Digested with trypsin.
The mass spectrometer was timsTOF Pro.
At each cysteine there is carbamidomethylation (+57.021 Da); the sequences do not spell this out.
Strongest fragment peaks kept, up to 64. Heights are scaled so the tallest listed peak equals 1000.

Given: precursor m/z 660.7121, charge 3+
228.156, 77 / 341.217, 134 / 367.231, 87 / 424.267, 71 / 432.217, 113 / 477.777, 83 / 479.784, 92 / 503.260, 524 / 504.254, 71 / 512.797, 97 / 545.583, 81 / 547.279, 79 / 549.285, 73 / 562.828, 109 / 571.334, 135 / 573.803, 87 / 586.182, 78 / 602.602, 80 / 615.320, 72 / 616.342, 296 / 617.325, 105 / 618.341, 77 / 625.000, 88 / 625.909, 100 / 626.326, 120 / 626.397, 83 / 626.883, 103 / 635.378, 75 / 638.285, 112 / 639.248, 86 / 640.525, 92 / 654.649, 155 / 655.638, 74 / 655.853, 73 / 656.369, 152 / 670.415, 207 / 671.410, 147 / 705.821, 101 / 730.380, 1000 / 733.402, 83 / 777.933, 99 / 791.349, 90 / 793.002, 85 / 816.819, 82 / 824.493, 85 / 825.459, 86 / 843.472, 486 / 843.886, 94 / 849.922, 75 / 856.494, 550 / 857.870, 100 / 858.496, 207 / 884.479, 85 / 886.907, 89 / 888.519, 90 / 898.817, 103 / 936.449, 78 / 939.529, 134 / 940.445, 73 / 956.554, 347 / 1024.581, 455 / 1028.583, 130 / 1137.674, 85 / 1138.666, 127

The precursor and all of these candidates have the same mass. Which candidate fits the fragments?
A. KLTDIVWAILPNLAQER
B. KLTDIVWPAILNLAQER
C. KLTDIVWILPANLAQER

KLTDIVWPAILNLAQER, candidate B. Match counts for b and y ions: 9 for A, 14 for B and 9 for C.

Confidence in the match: almost certain, 99%
Fragment matches: 432.217 [y_3+], 503.260 [y_4+], 616.342 [y_5+], 730.380 [y_6+], 843.472 [y_7+], 956.554 [y_8+], 562.828 [y_10++], 655.853 [y_11++], 571.334 [b_5+], 670.415 [b_6+], 856.494 [b_7+], 1024.581 [b_9+], 512.797 [b_9++], 1137.674 [b_10+], 825.459 [y_7-H2O+], 939.529 [y_8-NH3+], 341.217 [int ILN]